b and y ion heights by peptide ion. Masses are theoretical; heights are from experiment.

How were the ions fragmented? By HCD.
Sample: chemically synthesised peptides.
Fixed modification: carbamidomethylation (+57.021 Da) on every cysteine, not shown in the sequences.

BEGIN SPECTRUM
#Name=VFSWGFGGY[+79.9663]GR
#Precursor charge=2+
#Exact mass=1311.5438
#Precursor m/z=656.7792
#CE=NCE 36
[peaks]
* 175.119 <7%> y_1
* 232.140 <3%> y_2
* 247.144 <28%> b_2
* 334.176 <11%> b_3
* 368.644 <1%> y_6^2
* 475.170 <3%> y_3
* 490.195 <2%> y_8^2
* 532.192 <11%> y_4
* 589.213 <57%> y_5
* 736.281 <34%> y_6
* 793.303 <100%> y_7
* 979.382 <23%> y_8
* 1066.414 <42%> y_9
* 1213.483 <3%> y_10
END SPECTRUM

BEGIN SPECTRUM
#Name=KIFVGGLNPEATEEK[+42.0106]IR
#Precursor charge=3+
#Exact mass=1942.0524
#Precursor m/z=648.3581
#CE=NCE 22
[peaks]
* 175.119 <16%> y_1
* 242.186 <2%> b_2
* 288.203 <10%> y_2
* 294.179 <2%> y_4^2
* 358.701 <2%> y_5^2
* 389.255 <2%> b_3
* 409.224 <21%> y_6^2
* 415.250 <10%> b_8^2
* 444.743 <11%> y_7^2
* 458.309 <18%> y_3
* 463.777 <9%> b_9^2
* 488.323 <16%> b_4
* 528.298 <25%> b_10^2
* 545.345 <2%> b_5
* 557.791 <100%> y_9^2
* 563.816 <24%> b_11^2
* 587.351 <56%> y_4
* 602.366 <6%> b_6
* 614.340 <17%> b_12^2
* 678.862 <10%> b_13^2
* 715.450 <18%> b_7
* 716.394 <37%> y_5
* 728.376 <5%> y_13^2
* 743.383 <5%> b_14^2
* 817.441 <60%> y_6
* 828.436 <7%> b_15^2
* 829.493 <84%> b_8
* 851.444 <2%> y_15^2
* 884.978 <5%> b_16^2
* 888.479 <65%> y_7
* 1017.521 <5%> y_8
* 1055.588 <13%> b_10
* 1114.574 <13%> y_9
* 1126.625 <12%> b_11
* 1227.673 <2%> b_12
END SPECTRUM

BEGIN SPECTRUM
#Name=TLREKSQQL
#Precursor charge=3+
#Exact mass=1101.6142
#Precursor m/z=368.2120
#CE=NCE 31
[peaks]
* 132.102 <100%> y_1
* 215.139 <32%> b_2
* 358.208 <48%> b_6^2
* 371.240 <40%> b_3
* 422.238 <36%> b_7^2
* 475.251 <11%> y_4
* 486.267 <9%> b_8^2
* 500.283 <77%> b_4
* 501.291 <21%> y_8^2
* 628.378 <52%> b_5
* 715.410 <16%> b_6
* 843.468 <17%> b_7
END SPECTRUM

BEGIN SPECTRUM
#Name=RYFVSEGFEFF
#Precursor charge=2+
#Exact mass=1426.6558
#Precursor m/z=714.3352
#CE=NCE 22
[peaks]
* 166.086 <20%> y_1
* 313.155 <53%> y_2
* 320.172 <2%> b_2
* 420.206 <3%> b_7^2
* 442.197 <5%> y_3
* 467.240 <3%> b_3
* 493.740 <8%> b_8^2
* 558.261 <28%> b_9^2
* 566.309 <19%> b_4
* 631.796 <15%> b_10^2
* 646.287 <2%> y_5
* 653.341 <7%> b_5
* 775.330 <2%> y_6
* 782.383 <12%> b_6
* 839.405 <13%> b_7
* 862.362 <5%> y_7
* 986.473 <23%> b_8
* 1115.516 <100%> b_9
* 1262.584 <16%> b_10
END SPECTRUM

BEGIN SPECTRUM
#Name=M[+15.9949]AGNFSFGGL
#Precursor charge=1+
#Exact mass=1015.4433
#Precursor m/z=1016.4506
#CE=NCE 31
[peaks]
* 132.102 <5%> y_1
* 189.123 <8%> y_2
* 219.080 <63%> b_2
* 246.145 <12%> y_3
* 276.101 <17%> b_3
* 390.144 <75%> b_4
* 393.213 <30%> y_4
* 480.245 <17%> y_5
* 537.213 <100%> b_5
* 624.245 <22%> b_6
* 627.314 <16%> y_6
* 771.313 <10%> b_7
* 828.334 <8%> b_8
* 885.356 <4%> b_9
END SPECTRUM